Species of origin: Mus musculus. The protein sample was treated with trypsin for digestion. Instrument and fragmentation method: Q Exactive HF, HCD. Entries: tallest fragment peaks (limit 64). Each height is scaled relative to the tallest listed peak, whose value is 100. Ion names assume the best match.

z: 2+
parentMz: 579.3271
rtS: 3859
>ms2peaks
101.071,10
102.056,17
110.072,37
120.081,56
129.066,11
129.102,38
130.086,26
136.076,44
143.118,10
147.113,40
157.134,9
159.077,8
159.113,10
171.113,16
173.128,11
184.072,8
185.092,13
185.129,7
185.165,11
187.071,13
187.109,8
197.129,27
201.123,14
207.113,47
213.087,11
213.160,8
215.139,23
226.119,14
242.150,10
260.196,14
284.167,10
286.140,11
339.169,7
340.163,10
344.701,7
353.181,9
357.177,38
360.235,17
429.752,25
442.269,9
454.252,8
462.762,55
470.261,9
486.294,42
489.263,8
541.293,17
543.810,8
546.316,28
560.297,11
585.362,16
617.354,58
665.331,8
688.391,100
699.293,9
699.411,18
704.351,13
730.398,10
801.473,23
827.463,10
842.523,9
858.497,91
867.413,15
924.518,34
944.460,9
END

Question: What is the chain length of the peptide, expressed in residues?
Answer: 11 amino acid residues.

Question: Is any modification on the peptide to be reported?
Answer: No reportable modification.

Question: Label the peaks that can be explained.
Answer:
| m/z | ion |
|---|---|
| 147.11 | y1 +K |
| 360.24 | y3 +GR |
| 546.32 | y4 +W |
| 617.35 | y5 +A |
| 688.39 | y6 +A |
| 344.70 | y6²⁺ |
| 801.47 | y7 +L |
| 858.50 | y8 +G |
| 429.75 | y8²⁺ |
| 486.29 | y9²⁺ +I |
| 543.81 | y10²⁺ +D |
| 187.07 | b2 +AD |
| 357.18 | b4 +IG |
| 470.26 | b5 +L |
| 541.29 | b6 +A |
| 129.10 | y1-H2O |
| 130.09 | y1-NH3 |
| 339.17 | b4-H2O |
| 159.08 | a2 |
| 442.27 | a5 |
| 143.12 | internal-IG-CO |
| 157.13 | internal-LA-CO |
| 171.11 | internal-IG |
| 185.13 | internal-LA |
| 242.15 | internal-GLA |
| 286.14 | internal-DIG |

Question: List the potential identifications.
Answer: ADIGLAAWGRK [0.99]

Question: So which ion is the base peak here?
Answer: Peak at m/z 688.391, assigned y6: the last 6 residues (AAWGRK), charge 1+.

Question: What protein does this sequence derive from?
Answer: Adenosylhomocysteinase (Ahcy, P50247), residues 10 to 20; number of other genes with the same peptide: 2.

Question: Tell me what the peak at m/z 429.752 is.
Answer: m/z 429.752 is due to y8²⁺, that is, the last 8 residues (GLAAWGRK), charge 2+.